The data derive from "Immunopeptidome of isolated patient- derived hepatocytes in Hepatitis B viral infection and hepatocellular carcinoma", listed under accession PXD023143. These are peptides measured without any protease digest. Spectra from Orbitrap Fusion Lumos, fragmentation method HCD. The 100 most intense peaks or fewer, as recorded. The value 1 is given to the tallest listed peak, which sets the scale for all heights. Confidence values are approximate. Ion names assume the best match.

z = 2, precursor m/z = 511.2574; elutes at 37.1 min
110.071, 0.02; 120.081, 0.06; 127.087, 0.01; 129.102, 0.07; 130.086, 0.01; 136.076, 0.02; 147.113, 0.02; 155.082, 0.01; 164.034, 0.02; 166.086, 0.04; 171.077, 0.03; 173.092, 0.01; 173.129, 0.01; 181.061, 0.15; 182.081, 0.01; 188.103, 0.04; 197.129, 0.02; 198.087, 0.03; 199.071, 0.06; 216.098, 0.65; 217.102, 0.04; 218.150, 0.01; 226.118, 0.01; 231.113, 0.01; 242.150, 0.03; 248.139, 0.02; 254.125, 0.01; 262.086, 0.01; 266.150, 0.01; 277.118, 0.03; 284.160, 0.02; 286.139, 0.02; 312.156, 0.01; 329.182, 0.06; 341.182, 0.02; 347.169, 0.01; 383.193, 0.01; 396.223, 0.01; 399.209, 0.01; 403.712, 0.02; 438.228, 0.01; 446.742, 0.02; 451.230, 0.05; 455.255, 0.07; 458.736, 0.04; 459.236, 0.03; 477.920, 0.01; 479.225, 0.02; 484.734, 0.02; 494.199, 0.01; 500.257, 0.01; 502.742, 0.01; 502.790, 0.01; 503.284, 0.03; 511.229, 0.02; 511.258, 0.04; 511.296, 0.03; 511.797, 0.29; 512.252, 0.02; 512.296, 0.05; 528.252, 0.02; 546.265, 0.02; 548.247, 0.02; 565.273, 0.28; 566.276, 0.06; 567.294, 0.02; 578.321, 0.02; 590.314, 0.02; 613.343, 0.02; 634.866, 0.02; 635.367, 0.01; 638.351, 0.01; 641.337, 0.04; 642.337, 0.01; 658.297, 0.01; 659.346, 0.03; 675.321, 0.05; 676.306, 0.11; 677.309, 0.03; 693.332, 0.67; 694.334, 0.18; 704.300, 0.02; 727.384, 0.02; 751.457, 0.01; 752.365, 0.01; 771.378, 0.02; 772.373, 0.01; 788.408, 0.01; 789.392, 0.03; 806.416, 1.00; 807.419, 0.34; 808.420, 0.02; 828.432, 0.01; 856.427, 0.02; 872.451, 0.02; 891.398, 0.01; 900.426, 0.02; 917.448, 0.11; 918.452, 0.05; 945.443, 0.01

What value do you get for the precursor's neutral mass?
From (m/z − 1.00728) × 2 we get 1020.500 Da.

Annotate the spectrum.
120.081: imm(F)
166.086: y1
188.103: a2
198.087: b2-H2O
199.071: b2-NH3
216.098: b2
217.102: b2 isotope
242.150: int. QI
277.118: y2-H2O
312.156: b3-NH3
329.182: b3
347.169: y5^2
399.209: int. QNR
403.712: y6^2
451.230: y3
458.736: y7-H2O^2
459.236: y7-H2O^2 isotope
502.742: p-NH3^2
511.258: p^2
512.296: int. IQNR
528.252: int. QNRE
548.247: y4-NH3
565.273: y4
566.276: y4 isotope
675.321: y5-H2O
676.306: y5-NH3
677.309: y5-NH3 isotope
693.332: y5
694.334: y5 isotope
727.384: b6
788.408: y6-H2O
789.392: y6-NH3
806.416: y6
807.419: y6 isotope
808.420: y6 2nd isotope
828.432: a7
856.427: b7
917.448: y7-NH3
918.452: y7-NH3 isotope

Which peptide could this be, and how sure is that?
- SQIQNREF: 99%

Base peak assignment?
The peak at m/z 806.416 comes from y6, that is, the last 6 residues (IQNREF), charge 1+.

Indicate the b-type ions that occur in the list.
b2, b3, b6 and b7.

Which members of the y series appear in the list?
y1, y3, y4, y5 and y6.